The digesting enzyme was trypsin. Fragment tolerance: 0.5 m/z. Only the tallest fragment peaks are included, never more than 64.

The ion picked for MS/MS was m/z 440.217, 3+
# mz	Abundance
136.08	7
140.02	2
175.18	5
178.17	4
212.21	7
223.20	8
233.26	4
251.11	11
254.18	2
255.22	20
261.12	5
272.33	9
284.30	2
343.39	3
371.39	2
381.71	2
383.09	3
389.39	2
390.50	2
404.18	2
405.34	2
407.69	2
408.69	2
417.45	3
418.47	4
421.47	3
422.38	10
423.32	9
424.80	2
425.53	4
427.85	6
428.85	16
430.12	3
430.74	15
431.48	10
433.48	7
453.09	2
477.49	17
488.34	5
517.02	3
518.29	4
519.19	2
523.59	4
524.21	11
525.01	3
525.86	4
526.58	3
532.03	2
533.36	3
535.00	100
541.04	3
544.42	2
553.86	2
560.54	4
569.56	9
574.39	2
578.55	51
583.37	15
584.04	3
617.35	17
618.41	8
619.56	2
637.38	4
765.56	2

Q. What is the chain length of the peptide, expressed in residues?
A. The peptide has 12 residues.

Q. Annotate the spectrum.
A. y9^2 477.49; y10^2 +D 535.00; y11^2 +S 578.55; b2 +YS 251.11; y11-H2O^2 569.56; a2 223.20

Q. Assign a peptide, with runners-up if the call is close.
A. YSDGSGNQLIHK (very strong)

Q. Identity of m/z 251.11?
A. m/z 251.11: b2, the first 2 residues (YS), charge 1+.

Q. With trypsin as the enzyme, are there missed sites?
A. No, none.

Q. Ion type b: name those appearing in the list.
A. b2.